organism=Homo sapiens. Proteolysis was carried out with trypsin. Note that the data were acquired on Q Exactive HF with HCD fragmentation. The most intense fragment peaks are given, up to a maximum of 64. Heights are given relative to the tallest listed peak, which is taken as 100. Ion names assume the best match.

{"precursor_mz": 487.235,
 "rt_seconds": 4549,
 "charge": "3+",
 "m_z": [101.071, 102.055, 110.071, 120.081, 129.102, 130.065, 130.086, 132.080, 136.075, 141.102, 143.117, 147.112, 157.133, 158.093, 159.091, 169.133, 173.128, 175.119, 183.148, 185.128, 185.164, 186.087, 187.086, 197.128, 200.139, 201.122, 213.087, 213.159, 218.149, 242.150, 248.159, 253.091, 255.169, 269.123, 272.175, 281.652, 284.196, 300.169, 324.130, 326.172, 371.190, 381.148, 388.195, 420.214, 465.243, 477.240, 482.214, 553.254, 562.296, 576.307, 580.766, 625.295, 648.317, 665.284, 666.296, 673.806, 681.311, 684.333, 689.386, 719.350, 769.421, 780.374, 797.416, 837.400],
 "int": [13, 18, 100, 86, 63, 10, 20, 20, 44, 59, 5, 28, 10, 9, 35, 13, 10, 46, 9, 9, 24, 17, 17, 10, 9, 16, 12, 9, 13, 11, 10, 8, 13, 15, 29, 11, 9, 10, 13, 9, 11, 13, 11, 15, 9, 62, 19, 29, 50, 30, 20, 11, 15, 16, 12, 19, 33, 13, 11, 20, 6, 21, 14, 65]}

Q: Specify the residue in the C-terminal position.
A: Arginine, symbol R.

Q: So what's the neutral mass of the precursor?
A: Multiplying (m/z − 1.00728) by 3 gives a neutral mass of 1458.683 Da.

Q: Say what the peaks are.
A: 175.119 -> y(1), 482.214 -> y(4), 553.254 -> y(5), 681.311 -> y(6), 780.374 -> y(7), 837.400 -> y(8), 580.766 -> y(11)++, 673.806 -> y(12)++, 300.169 -> b(2), 158.093 -> y(1)-NH3, 665.284 -> y(12)-NH3++, 272.175 -> a(2), 324.130 -> int ADH, 381.148 -> int ADHG, 101.071 -> imm(Q), 110.071 -> imm(H), 120.081 -> imm(F), 159.091 -> imm(W)

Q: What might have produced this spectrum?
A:
  LWADHGVQACFGR 0.99

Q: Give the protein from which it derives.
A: Guanine nucleotide-binding protein G(i) subunit alpha-2 (GNAI2, P04899), residues 131 to 143.